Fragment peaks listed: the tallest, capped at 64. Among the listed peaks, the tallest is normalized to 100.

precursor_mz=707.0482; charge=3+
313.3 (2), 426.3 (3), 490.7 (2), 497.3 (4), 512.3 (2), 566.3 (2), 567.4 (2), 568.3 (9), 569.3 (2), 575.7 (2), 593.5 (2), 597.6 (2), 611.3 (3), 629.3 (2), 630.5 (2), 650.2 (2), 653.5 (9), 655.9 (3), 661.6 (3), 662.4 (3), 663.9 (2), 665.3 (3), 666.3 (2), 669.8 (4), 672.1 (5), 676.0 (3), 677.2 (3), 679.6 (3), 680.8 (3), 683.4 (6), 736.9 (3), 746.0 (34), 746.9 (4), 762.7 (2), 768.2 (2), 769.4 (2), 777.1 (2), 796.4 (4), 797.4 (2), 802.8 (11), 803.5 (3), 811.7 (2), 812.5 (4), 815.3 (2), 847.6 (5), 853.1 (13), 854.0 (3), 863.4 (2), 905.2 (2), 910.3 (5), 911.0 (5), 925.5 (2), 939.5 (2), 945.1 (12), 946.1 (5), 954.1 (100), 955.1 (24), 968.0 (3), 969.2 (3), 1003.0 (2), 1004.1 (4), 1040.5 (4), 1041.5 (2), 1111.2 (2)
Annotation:
- y3 +IQR[+10.0083], 426.3
- y4 +A, 497.3
- y5 +A, 568.3
- y6 +D, 683.4
- y9 +DEI, 1040.5
- y13(2+), 746.0
- y15(2+) +TI, 853.1
- y17(2+) +SD, 954.1
- b6, 629.3
- b12(2+), 662.4
- b16(2+), 847.6
- b18(2+) +IQ, 968.0
- y17-18(2+), 945.1
- b6-18, 611.3
- y11(2+) or b12-18(2+), 653.5
- y14(2+) or b15-18(2+), 802.8
- y5+i, 569.3
- y9+i, 1041.5
Ranking:
1) LVSDTIGQR[+10.0083]VDEIDAAIQR[+10.0083] 0.99
Calculated monoisotopic mass: 2118.1184 Da; Matched intensity: 61%; Backbone bonds with an ion: 10 of 18; From protein: Microtubule-actin cross-linking factor 1, isoforms 6/7 (MACF1, O94854); Location: 1781-1799; Species: Homo sapiens

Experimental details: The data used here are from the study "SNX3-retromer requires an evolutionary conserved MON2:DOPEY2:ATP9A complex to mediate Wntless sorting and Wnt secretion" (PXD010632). The sample originates from Homo sapiens. Conditions of this sample: strain: RPE-1; material: cell lysate; extract: GFP nanotrap immunoprecipitation; silac channels: GFP (light), GFP-SNX3 (medium), GFP-SNX12 (heavy). The enzyme used for digestion was trypsin. Spectra from LTQ Orbitrap Velos, fragmentation method CID. Expect fragment mass errors of up to 0.5 m/z.